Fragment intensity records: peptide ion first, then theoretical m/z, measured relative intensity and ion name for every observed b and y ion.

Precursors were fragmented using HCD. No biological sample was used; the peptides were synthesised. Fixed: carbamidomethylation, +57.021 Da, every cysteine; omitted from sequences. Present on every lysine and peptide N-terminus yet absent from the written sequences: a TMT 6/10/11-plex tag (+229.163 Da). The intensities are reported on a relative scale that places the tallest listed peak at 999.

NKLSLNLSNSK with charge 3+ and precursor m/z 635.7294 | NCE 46
344.2131 350 b1
351.2392 460 b2++
376.2757 420 y1
407.7812 430 b3++
451.2972 999 b4++
463.3078 490 y2
507.8392 300 b5++
564.8607 849 b6++
577.3507 370 y3
621.4027 60 b7++
664.3827 669 y4
664.9188 40 b8++
701.4710 270 b2
721.9402 20 b9++
777.4668 200 y5
781.4875 10 y10++
814.5551 170 b3
891.5097 150 y6
901.5871 210 b4
1004.5938 60 y7
1014.6712 60 b5
1091.6259 80 y8
1128.7141 180 b6
1204.7098 30 y9
1241.7982 10 b7

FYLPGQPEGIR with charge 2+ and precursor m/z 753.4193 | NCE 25
175.1190 180 y1
345.2245 480 y3
377.2386 470 b1
540.3019 360 b2
571.3198 110 y5
653.3860 999 b3
756.3999 50 y7
853.4526 889 y8
935.5188 280 b6
966.5367 150 y9
1129.6000 240 y10
1161.6141 170 b8
1331.7197 60 b10

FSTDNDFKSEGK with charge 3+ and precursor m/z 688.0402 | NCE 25
376.2757 20 y1
377.2386 70 b1
433.2972 90 y2
464.2707 20 b2
503.8185 50 y5++
562.3398 30 y3
577.3527 999 y6++
634.8661 20 y7++
649.3718 90 y4
680.3453 230 b4
691.8876 410 y8++
707.3744 120 b8++
749.4011 20 y9++
750.8904 50 b9++
799.9249 20 y10++
815.4117 130 b10++
843.4410 180 y11++
843.9224 120 b11++
909.4152 450 b6
1056.4835 20 b7

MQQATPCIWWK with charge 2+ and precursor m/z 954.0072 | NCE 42
361.2107 959 b1
376.2757 999 y1
489.2693 809 b2
562.3550 789 y2
617.3278 979 b3
688.3650 769 b4
748.4344 440 y3
789.4127 509 b5
861.5184 70 y4
1021.5491 40 y5
1046.4961 150 b7
1118.6018 160 y6
1159.5801 30 b8

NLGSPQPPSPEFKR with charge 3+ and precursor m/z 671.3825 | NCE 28
175.1190 120 y1
340.2263 140 y3++
344.2131 190 b1
453.2740 80 y5++
457.2972 140 b2
496.7899 10 y6++
514.3187 110 b3
545.3163 60 y7++
593.8427 999 y8++
601.3507 559 b4
657.8720 20 y9++
679.4453 20 y3
698.4034 20 b5
706.3984 200 y10++
749.9144 30 y11++
778.4252 170 y12++
826.4620 450 b6
834.9672 120 y13++
905.5406 60 y5
919.5143 90 b13++
992.5726 20 y6
1089.6254 120 y7
1186.6782 140 y8

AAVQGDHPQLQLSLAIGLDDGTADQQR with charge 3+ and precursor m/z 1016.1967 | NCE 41
175.1190 160 y1
301.2073 90 b1
303.1775 20 y2
372.2444 170 b2
431.2361 370 y3
454.7430 310 b7++
471.3128 180 b3
503.2694 70 b8++
546.2631 40 y4
567.2987 430 b9++
599.3714 150 b4
617.3002 30 y5
623.8407 150 b10++
656.3929 60 b5
687.8700 190 b11++
718.3478 20 y6
744.4120 50 b12++
771.4199 999 b6
775.3693 519 y7
787.9280 30 b13++
890.3962 220 y8
908.4788 360 b7
1005.4232 40 y9
1118.5072 30 y10
1133.5901 10 b9
1175.5287 150 y11
1246.6742 20 b10
1288.6128 80 y12
1359.6499 70 y13
1472.7340 30 y14
1559.7660 60 y15
1672.8501 20 y16
1800.9087 10 y17

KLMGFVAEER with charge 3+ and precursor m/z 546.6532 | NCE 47
175.1190 999 y1
294.2177 360 b1++
302.1585 80 y5++
304.1616 869 y2
350.7597 250 b2++
416.2800 320 b3++
433.2041 50 y3
444.7907 759 b4++
504.2412 170 y4
518.3249 539 b5++
567.8591 160 b6++
587.4281 130 b1
603.3097 70 y5
700.5121 40 b2
807.3995 150 y7
831.5527 30 b3
888.5741 80 b4
938.4400 80 y8
1035.6426 30 b5
1051.5240 70 y9

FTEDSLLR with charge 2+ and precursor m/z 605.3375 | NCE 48
175.1190 709 y1
288.2030 80 y2
377.2386 240 b1
401.2871 110 y3
478.2863 150 b2
488.3191 549 y4
603.3461 100 y5
607.3289 210 b3
722.3558 999 b4
732.3887 40 y6
809.3879 340 b5
833.4363 60 y7

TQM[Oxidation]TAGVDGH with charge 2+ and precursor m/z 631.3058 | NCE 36
156.0768 999 y1
213.0982 629 y2
328.1252 330 y3
331.2179 70 b1
459.2765 150 b2
484.2150 110 y5
555.2521 90 y6
707.3596 70 b4
778.3967 90 b5
835.4181 180 b6
934.4865 100 b7
1049.5134 90 b8
1106.5349 120 b9